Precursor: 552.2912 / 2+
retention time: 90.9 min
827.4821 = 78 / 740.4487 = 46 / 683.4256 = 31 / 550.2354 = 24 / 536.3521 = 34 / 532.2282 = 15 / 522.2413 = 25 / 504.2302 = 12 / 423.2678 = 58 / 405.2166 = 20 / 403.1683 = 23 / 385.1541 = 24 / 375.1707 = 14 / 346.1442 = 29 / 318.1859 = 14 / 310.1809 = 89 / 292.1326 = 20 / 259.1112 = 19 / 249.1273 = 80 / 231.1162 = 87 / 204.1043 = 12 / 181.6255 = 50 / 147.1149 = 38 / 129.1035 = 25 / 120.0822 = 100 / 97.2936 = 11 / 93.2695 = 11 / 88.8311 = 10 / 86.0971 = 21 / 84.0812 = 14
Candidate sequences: {"EFSGFLLYK": "99%"}
Formula: C55H78N10O14
Theoretical neutral mass: 1102.5699 Da
Error: -1.9 ppm
Share of listed intensity explained: 72%
Protein match: Magnesium-protoporphyrin IX monomethyl ester [oxidative] cyclase, chloroplastic (CRD1, Q9M591)
Location: 143-151
Species: Arabidopsis thaliana
Cleavage: one end was not made by the enzyme
Order not shown by the fragments: E1-F2
Fragment annotation: {"imm(K-17)": 84.0812, "imm(L/I)": 86.0971, "imm(F)": 120.0822, "y1-18": 129.1035, "y1": 147.1149, "a2": 249.1273, "b2-18": 259.1112, "internal FSG": 292.1326, "y2": 310.1809, "internal GFL": 318.1859, "b3-18": 346.1442, "b4-18": 403.1683, "y3": 423.2678, "y4": 536.3521, "b5-18": 550.2354, "y5": 683.4256, "y6": 740.4487, "y7": 827.4821}

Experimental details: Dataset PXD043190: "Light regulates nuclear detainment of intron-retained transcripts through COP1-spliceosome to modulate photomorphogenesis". organism=Arabidopsis thaliana. Sample conditions: genotype: DCS2 overexpression (YFP tag); treatment: immunoprecipitation bait DCS2 (YFP tag). Protease for the digest: trypsin. Setup: Orbitrap Fusion, HCD.